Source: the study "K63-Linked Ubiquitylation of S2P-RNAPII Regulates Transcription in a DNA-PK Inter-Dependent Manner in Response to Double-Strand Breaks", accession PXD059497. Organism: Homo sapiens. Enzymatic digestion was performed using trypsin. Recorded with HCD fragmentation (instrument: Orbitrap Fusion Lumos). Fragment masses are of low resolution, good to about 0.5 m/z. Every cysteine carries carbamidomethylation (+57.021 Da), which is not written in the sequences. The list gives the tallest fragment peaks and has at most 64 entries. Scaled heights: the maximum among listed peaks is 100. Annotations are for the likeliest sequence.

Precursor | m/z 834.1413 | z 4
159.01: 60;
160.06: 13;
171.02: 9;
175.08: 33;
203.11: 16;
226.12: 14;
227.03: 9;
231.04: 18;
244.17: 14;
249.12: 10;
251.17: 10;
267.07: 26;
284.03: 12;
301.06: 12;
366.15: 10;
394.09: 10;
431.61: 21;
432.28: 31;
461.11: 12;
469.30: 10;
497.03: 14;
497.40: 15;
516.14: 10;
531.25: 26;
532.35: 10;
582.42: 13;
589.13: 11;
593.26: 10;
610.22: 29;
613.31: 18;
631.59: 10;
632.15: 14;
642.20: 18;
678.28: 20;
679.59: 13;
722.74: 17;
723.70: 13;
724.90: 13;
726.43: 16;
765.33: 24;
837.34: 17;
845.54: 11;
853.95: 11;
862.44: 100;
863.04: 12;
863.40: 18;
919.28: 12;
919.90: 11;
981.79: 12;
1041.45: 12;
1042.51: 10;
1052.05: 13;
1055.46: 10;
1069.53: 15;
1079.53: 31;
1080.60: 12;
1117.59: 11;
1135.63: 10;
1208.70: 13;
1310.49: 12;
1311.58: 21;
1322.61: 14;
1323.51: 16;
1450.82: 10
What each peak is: y1 +R 175.08; y3 +KE 432.28; y4 +V 531.25; y5 +F 678.28; y6 +S 765.33; y7 +P 862.44; y9 +GC 1079.53; y11 +NE 1322.61; y15++ 919.28; y17++ +NW 1069.53; b2 +MV 231.04; b4 +EH 497.03; b4++ 249.12; b5 +I 610.22; b7 +LN 837.34; b11 1310.49; a2 203.11; imm. W 159.01; y4 isotope 532.35; y9 isotope 1080.60
Sequence: MVEHILNTEENWNSWKNEGCPSFVKER (very high, 99%)
PTMs: only the fixed ones | Mass error: +0.5 ppm | Matched intensity: 47% | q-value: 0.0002 | Protein match: THO complex subunit 1 (THOC1, Q96FV9) | Protein positions: 377-403 | Organism: Homo sapiens | Order not shown by the fragments: M1-V2, E3-H4, L6-N7, T8-E10, N13-K16, N17-E18, G19-C20, K25-E26